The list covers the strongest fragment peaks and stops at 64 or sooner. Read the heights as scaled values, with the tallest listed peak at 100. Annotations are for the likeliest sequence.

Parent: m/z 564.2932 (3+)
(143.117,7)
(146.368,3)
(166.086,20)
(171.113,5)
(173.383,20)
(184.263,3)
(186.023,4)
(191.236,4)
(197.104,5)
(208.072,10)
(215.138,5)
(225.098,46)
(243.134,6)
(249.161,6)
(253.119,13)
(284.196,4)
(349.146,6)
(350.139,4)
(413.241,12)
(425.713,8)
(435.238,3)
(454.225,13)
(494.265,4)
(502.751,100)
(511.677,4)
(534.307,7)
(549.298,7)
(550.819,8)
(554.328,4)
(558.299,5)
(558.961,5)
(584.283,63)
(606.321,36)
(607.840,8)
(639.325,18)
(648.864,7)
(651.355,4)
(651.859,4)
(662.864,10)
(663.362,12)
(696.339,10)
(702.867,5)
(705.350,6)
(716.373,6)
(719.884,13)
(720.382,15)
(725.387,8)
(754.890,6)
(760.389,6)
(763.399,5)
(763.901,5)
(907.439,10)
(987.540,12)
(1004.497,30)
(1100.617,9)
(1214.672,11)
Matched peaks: y1 166.086 | y2 253.119 | b2 225.098 | b4 435.238 | b5 534.307 | b10^2 549.298 | b11^2 606.321 | b12^2 662.864 | b13^2 719.884 | b14^2 763.399 | y3-NH3 350.139 | y13-NH3^2 725.387 | b14-NH3^2 754.890 | a2 197.104 | prec-H2O^3 558.299 | b12^2 iso1 663.362 | b13^2 iso1 720.382 | b14^2 iso1 763.901
Candidates:
1. SHPIVQGQHININSF: very high, 99%
Chemical formula: C75H115N23O22
Explained intensity: 33%
Backbone bonds with an ion: 8 of 14
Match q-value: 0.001
Source protein: WD40-like Beta Propeller Repeat protein (FEAC_03170, A0A0D8FXK3)
Location: 117-131
Measured neutral mass: 1689.858 Da
Termini: one end was not made by the enzyme

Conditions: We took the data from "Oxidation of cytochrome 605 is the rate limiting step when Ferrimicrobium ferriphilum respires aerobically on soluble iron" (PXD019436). Derived from Ferrimicrobium acidiphilum DSM 19497. The sample: strain: DSM 19497; material: cells. The sample was digested using trypsin. Spectra were acquired by HCD fragmentation; the instrument was Orbitrap Fusion.